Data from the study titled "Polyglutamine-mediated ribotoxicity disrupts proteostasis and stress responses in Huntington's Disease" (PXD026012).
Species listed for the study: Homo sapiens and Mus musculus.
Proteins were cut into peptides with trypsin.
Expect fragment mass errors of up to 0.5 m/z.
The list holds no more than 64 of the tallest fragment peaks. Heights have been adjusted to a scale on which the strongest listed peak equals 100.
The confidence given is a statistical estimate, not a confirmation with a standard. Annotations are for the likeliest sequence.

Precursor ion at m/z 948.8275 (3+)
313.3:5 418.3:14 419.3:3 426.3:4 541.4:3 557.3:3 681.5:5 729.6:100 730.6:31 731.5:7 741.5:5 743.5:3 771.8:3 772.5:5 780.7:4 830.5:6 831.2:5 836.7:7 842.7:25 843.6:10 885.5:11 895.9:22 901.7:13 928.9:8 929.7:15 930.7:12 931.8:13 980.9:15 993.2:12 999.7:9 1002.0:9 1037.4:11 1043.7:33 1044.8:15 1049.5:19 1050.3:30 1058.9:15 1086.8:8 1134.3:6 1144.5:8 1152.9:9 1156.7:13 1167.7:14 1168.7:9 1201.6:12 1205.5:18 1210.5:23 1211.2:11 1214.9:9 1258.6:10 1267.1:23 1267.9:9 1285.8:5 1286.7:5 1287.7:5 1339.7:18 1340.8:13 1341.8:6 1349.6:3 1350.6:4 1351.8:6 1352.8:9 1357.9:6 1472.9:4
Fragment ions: 418.3 is y4, 419.3 is y4 isotope, 426.3 is b4, 541.4 is b5, 729.6 is y7, 730.6 is y7 isotope, 772.5 is b7, 830.5 is y16(2+), 842.7 is y8, 843.6 is y8 isotope, 885.5 is b8, 901.7 is b17(2+), 929.7 is y9, 980.9 is y19(2+), 993.2 is b19-18(2+), 999.7 is b9, 1002.0 is b19(2+), 1037.4 is y20(2+), 1043.7 is y10, 1044.8 is y10 isotope, 1049.5 is b20-18(2+), 1058.9 is b20(2+), 1152.9 is y22(2+), 1156.7 is y11, 1167.7 is b11-18, 1210.5 is y23(2+), 1267.1 is y24(2+), 1285.8 is y12, 1286.7 is b12, 1287.7 is b12 isotope, 1339.7 is b13-18, 1340.8 is b13-18 isotope, 1351.8 is y26(2+), 1357.9 is b13, 1472.9 is b14
Top candidate: [Carbamyl]-VGLLDC[Carbamidomethyl]ALNSVTADSEINSLPTISALK
Estimated probability: 0.80
Next best: something unlisted, probability 0.20
Measured neutral mass: 2843.461 Da